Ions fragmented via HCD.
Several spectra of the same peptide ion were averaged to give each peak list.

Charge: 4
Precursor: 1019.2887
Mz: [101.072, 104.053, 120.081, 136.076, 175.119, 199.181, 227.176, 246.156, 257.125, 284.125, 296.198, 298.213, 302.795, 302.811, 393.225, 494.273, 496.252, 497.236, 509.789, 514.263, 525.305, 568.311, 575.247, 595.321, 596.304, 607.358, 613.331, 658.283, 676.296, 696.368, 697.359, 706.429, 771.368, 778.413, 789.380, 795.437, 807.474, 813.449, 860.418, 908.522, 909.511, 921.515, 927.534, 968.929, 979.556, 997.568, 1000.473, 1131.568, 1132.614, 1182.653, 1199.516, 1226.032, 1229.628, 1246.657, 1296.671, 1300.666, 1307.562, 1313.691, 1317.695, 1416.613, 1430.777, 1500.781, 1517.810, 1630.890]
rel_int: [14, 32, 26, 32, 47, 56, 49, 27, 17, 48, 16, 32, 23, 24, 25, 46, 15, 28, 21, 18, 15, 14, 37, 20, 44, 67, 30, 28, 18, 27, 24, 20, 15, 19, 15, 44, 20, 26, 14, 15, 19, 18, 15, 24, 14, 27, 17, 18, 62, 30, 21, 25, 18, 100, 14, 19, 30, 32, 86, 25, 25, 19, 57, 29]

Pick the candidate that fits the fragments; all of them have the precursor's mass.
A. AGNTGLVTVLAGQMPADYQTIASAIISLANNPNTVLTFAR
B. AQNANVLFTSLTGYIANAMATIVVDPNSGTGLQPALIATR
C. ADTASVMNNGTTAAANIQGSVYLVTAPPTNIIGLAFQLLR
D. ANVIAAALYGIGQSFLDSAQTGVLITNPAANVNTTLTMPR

Answer: A
Matched b and y ions stand at 21 for A, 2 for B, 2 for C and 1 for D.

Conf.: high, 99%
Assignments: a2 101.072, imm(M) 104.053, imm(F) 120.081, imm(Y) 136.076, y1 175.119, internal II-28 199.181, internal II 227.176, y2 246.156, internal AGQ 257.125, internal PAD 284.125, internal AII 298.213, y3 393.225, y4 494.273, b6-18 496.252, b6-17 497.236, y9^2 509.789, b6 514.263, internal PNTVL 525.305, internal PADYQ 575.247, b7-18 595.321, b7-17 596.304, y5 607.358, b7 613.331, internal PADYQT 676.296, b8-18 696.368, b8-17 697.359, y6 706.429, b9-18 795.437, y7 807.474, b9 813.449, b10-18 908.522, b10-17 909.511, y8 921.515, b11-18 979.556, b11 997.568, y10 1132.614, b13 1182.653, y11-17 1229.628, y11 1246.657, b14-17 1296.671, y12-17 1300.666, b14 1313.691, y12 1317.695, y13 1430.777, y14-17 1500.781, y14 1517.810, y15 1630.890